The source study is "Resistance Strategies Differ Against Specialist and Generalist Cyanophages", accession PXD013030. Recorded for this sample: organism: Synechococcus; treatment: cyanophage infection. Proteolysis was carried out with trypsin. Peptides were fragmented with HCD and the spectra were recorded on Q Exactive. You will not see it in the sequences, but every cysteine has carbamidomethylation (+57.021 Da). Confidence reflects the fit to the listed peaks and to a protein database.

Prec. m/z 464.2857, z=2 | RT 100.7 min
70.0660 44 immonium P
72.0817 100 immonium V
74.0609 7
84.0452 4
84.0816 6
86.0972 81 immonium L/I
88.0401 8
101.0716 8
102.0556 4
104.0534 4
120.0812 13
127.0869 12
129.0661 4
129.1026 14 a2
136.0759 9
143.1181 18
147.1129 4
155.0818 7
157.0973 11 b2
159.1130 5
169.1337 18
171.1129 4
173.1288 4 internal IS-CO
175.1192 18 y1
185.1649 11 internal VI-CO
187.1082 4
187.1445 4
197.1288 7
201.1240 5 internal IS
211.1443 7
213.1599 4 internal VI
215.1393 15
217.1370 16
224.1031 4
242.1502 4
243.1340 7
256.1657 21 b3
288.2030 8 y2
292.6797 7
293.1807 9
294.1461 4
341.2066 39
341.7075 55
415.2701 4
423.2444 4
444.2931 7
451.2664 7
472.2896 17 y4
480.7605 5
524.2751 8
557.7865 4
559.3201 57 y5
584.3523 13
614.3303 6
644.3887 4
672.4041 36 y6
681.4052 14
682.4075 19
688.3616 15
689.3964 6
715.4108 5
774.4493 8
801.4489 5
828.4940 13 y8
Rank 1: VGVISPSIR (confidence 0.99)
Modifications: none; Precursor mass error: +2.1 ppm; Matched intensity: 50%; Cleavages seen: 7 of 8; Precursor neutral mass: 926.557 Da; Order not shown by the fragments: P6-S7